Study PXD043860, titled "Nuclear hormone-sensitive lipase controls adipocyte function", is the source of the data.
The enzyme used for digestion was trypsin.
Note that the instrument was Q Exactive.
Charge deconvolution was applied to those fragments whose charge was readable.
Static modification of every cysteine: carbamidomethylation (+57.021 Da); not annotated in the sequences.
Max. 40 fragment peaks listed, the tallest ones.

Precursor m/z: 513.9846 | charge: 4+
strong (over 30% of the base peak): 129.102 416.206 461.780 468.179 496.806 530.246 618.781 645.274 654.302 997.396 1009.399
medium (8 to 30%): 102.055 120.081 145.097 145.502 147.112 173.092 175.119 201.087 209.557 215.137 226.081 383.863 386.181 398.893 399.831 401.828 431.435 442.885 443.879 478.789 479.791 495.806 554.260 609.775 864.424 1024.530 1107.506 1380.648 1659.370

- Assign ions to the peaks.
  y1 +K	147.112
y7	864.424
y9 +NE	1107.506
y9(2+)	554.260
y10(2+) +E	618.781
y11(2+) +A	654.302
b3 +RMQ	416.206
b4 +N	530.246
b5 +D	645.274
y1-H2O	129.102
y10-H2O(2+)	609.775
E immonium	102.055

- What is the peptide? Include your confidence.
  * RMQNDTAENETTEKEEK | 0.99